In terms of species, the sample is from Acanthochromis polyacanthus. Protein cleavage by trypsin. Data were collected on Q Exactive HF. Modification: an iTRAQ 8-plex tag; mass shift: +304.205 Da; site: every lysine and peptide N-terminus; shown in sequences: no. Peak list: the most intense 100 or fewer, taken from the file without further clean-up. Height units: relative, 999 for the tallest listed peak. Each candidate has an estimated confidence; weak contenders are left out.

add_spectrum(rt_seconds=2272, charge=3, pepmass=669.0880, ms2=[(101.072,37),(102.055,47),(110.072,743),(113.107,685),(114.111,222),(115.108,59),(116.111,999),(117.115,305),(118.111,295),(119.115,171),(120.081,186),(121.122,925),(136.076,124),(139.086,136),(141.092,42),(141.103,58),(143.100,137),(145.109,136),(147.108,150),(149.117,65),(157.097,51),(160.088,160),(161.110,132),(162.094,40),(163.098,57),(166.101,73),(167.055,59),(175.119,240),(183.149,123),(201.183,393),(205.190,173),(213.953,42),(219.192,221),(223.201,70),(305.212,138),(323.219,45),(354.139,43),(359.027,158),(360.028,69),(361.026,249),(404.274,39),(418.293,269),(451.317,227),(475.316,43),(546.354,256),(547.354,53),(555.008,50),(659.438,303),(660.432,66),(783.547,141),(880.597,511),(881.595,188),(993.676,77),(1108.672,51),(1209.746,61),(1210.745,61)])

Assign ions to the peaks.
imm. Q (101.072); imm. H (110.072); tag reporter (113.107); tag reporter (114.111); tag reporter (115.108); tag reporter (116.111); tag reporter (117.115); tag reporter (118.111); tag reporter (119.115); tag reporter (121.122); y1 (175.119); intact tag (305.212); internal HTD (354.139); b1 (418.293); b2 (546.354); b2 isotope (547.354); b3 (659.438); y7 (783.547); y8 (880.597); y8 isotope (881.595); y9 (993.676); y11 (1209.746); y11 isotope (1210.745)

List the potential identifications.
1. IQLHTDLPLGLVLIR: 0.99

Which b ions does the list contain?
b1, b2 and b3.

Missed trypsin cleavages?
Missed sites: 0.

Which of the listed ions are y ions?
y1, y7, y8, y9 and y11.

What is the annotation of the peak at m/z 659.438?
m/z 659.438 is assigned as b3, that is, the first 3 residues (IQL), charge 1+.